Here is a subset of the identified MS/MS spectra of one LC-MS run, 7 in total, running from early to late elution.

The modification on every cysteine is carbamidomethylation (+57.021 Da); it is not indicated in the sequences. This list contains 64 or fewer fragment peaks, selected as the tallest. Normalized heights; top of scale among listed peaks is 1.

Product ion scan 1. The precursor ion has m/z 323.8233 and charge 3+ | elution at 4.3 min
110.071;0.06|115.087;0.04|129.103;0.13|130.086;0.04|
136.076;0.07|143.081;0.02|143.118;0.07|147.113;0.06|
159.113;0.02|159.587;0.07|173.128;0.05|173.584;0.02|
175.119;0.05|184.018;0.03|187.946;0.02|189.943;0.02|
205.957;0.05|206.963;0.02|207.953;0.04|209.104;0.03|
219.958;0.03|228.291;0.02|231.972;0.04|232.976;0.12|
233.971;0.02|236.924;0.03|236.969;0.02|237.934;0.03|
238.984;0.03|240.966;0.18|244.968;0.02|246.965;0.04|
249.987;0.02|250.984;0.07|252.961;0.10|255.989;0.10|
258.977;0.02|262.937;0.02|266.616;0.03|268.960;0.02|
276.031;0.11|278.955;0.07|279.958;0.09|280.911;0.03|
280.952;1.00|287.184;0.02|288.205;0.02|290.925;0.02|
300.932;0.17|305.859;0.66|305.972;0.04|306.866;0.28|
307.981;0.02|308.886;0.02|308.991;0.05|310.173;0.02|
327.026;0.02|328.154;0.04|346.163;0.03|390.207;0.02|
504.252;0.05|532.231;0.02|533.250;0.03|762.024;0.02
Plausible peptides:
1. HAHADQYK (90%)
Mods: none | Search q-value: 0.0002
Fragment annotation: immonium H at 110.071; y1-H2O+ at 129.103; y1-NH3+ at 130.086; immonium Y at 136.076; y1+ at 147.113; b3++ at 173.584; b2+ at 209.104; b5++ at 266.616; y2+ at 310.173; b3-H2O+ at 328.154; b3+ at 346.163; b5+ at 532.231

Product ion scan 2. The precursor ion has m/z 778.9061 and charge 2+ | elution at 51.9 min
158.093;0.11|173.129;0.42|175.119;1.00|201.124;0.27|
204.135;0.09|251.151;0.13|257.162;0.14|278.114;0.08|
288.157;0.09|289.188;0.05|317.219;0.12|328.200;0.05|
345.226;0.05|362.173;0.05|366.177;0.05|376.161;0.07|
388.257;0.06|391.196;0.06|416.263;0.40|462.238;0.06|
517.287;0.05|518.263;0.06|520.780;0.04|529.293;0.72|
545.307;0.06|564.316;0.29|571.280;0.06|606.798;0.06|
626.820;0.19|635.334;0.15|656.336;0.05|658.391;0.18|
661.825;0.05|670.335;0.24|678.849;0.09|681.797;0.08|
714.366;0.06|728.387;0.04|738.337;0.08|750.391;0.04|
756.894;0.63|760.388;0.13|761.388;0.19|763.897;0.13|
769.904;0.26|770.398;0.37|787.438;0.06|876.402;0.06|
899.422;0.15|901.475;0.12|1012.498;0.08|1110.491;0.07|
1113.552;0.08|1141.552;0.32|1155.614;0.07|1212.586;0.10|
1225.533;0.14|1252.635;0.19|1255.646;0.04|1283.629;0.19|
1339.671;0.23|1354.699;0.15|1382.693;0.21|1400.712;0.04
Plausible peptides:
1. TVSPDRNELEAAVR (99%)
Mods: none | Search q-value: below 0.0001
Fragment annotation: y1-NH3+ at 158.093; a2+ at 173.129; y1+ at 175.119; b2+ at 201.124; y2-NH3+ at 257.162; b3+ at 288.157; y3-NH3+ at 328.200; y3+ at 345.226; y4+ at 416.263; y9-NH3++ at 520.780; y9++ at 529.293; y5+ at 545.307; b10++ at 571.280; b11++ at 606.798; y11-NH3++ at 626.820; y11++ at 635.334; b6+ at 656.336; y6+ at 658.391; y12-NH3++ at 670.335; y12++ at 678.849; y13++ at 728.387; parent-H2O++ at 769.904; parent-NH3++ at 770.398; y7+ at 787.438; b8+ at 899.422; y8+ at 901.475; b9+ at 1012.498; a10+ at 1113.552; b10+ at 1141.552; b11+ at 1212.586; y11-NH3+ at 1252.635; b12+ at 1283.629; y12-NH3+ at 1339.671; a13+ at 1354.699; b13+ at 1382.693

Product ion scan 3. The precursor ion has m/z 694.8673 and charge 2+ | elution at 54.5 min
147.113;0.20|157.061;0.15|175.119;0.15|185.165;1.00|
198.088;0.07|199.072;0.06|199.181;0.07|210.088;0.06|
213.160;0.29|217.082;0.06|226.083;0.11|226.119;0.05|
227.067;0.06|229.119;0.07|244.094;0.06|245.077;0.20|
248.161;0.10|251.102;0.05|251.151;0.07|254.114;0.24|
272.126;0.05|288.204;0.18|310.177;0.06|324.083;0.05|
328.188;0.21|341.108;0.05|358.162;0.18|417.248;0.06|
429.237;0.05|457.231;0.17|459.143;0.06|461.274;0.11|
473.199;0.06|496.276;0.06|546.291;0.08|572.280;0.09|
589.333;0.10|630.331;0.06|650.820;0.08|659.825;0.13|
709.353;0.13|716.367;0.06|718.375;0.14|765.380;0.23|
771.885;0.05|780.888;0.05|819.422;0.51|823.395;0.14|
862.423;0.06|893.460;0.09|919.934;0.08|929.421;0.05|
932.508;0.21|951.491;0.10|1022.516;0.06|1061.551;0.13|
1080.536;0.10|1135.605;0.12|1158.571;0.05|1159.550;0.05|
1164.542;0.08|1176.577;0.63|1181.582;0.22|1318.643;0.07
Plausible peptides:
1. VIDEITEQNVTK (99%)
Mods: none | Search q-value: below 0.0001
Fragment annotation: y1+ at 147.113; a2+ at 185.165; b2+ at 213.160; int. DE-CO at 217.082; int. DE-H2O at 227.067; int. ID at 229.119; int. DE at 245.077; y2+ at 248.161; b3-H2O+ at 310.177; b3+ at 328.188; int. IDE at 358.162; a4+ at 429.237; b4+ at 457.231; y4+ at 461.274; int. TEQN at 473.199; y5+ at 589.333; y6+ at 718.375; y7+ at 819.422; y8+ at 932.508; y9+ at 1061.551; y10-H2O+ at 1158.571; y10-NH3+ at 1159.550; y10+ at 1176.577

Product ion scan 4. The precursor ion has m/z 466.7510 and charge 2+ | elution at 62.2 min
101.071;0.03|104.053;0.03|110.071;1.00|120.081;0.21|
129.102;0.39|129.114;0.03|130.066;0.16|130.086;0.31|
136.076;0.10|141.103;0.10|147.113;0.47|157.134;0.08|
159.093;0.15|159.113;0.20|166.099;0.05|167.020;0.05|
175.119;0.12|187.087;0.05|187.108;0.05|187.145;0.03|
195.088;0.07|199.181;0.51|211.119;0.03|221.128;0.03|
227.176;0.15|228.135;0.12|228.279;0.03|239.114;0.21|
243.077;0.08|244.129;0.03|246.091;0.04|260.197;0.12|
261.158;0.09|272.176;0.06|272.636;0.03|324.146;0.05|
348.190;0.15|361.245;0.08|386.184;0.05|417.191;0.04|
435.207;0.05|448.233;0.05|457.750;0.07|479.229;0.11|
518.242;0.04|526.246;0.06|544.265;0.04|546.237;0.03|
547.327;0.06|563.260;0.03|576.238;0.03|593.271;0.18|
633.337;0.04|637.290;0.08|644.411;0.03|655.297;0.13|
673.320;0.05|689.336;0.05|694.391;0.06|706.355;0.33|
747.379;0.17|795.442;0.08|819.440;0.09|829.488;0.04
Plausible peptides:
1. HTFWTLK (90%)
Mods: none | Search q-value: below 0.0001
Fragment annotation: immonium H at 110.071; immonium F at 120.081; y1-H2O+ at 129.102; y1-NH3+ at 130.086; y1+ at 147.113; immonium W at 159.093; a2+ at 211.119; b2+ at 239.114; y2+ at 260.197; y3+ at 361.245; b3+ at 386.184; parent-H2O++ at 457.750; y4+ at 547.327; b5-H2O+ at 655.297; b5+ at 673.320; y5+ at 694.391; y6+ at 795.442

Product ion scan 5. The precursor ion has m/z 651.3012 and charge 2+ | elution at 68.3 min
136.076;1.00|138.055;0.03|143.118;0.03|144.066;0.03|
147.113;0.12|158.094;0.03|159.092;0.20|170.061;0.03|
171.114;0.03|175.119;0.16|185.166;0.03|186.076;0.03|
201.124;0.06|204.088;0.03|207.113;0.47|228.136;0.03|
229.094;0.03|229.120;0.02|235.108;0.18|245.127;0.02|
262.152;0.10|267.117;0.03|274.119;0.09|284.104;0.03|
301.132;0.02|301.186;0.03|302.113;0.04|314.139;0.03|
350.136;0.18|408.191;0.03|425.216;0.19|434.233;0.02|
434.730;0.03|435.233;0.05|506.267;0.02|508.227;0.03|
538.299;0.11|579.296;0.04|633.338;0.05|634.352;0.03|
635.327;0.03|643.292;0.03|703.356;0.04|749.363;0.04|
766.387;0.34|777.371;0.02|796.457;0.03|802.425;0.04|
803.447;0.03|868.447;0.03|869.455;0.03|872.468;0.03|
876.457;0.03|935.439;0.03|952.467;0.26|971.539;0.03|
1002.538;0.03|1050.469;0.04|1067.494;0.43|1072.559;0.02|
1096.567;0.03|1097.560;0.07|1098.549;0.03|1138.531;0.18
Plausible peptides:
1. YADWNNIYSR (99%)
Mods: none | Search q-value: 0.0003
Fragment annotation: immonium Y at 136.076; y1-NH3+ at 158.094; immonium W at 159.092; y1+ at 175.119; a2+ at 207.113; int. NI at 228.136; int. NN at 229.094; b2+ at 235.108; y2-NH3+ at 245.127; y2+ at 262.152; int. DW-CO at 274.119; int. WN at 301.132; int. DW at 302.113; b3+ at 350.136; y3-NH3+ at 408.191; y3+ at 425.216; y4+ at 538.299; y6-NH3+ at 749.363; y6+ at 766.387; y7-NH3+ at 935.439; y7+ at 952.467; y8-NH3+ at 1050.469; y8+ at 1067.494; y9+ at 1138.531

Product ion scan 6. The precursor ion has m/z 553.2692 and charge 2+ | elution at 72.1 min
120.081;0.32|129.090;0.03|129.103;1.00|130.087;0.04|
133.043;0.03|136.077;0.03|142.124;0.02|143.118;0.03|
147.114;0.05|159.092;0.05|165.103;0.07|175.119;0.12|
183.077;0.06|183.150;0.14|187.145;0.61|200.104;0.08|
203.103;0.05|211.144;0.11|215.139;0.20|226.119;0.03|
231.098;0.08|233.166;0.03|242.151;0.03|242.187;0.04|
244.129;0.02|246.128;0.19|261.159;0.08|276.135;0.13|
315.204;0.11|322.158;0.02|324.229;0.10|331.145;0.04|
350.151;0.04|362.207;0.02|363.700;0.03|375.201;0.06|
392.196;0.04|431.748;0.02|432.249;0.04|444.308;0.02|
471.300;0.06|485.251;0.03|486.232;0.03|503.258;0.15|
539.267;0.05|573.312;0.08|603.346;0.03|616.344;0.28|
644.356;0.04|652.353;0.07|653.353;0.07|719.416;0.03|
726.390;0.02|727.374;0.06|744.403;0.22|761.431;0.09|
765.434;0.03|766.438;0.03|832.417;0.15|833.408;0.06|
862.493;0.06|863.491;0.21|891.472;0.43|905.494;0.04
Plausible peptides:
1. CIGMAPPGFR (90%)
Mods: only the fixed ones | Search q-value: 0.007
Fragment annotation: immonium F at 120.081; a1+ at 133.043; y1+ at 175.119; a2+ at 246.128; b3+ at 331.145; y5+ at 573.312; y6+ at 644.356; y8+ at 832.417

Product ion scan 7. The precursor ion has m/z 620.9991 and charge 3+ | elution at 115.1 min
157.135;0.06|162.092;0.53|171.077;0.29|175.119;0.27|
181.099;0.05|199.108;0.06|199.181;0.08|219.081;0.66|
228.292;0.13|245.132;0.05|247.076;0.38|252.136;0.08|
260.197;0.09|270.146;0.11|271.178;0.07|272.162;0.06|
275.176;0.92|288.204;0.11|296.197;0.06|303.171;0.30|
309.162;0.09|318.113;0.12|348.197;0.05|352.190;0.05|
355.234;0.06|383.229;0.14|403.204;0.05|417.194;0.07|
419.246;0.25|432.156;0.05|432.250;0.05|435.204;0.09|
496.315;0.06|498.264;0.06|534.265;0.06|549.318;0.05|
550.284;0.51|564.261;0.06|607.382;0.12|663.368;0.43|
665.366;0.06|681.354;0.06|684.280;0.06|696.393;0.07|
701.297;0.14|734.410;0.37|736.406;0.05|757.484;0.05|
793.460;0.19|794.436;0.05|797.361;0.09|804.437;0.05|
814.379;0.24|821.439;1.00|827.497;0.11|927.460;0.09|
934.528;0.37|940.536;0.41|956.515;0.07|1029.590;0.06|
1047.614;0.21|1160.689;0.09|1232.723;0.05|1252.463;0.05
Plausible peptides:
1. DMANPTALLLSAIMMLR (99%)
Mods: none | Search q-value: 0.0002
Fragment annotation: y1+ at 175.119; int. PT-H2O at 181.099; int. PT at 199.108; a2+ at 219.081; int. IM at 245.132; b2+ at 247.076; int. PTA-H2O at 252.136; int. PTA at 270.146; y2-NH3+ at 271.178; int. LSA at 272.162; y2+ at 288.204; b3+ at 318.113; int. PTAL at 383.229; int. SAIM at 403.204; y3+ at 419.246; b4+ at 432.156; int. PTALL at 496.315; y4+ at 550.284; y5+ at 663.368; b7+ at 701.297; y6+ at 734.410; b8-NH3+ at 797.361; b8+ at 814.379; y7+ at 821.439; b9+ at 927.460; y8+ at 934.528; y9-H2O+ at 1029.590; y9+ at 1047.614; y10+ at 1160.689

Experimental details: The biological source of the sample is Bombyx mori. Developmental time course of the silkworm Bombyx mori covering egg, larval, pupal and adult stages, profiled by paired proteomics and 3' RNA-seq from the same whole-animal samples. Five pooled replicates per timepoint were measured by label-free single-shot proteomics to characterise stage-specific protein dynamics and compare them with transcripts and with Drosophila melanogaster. The proteins underwent trypsin digestion. Acquired on Orbitrap Exploris 480 with HCD.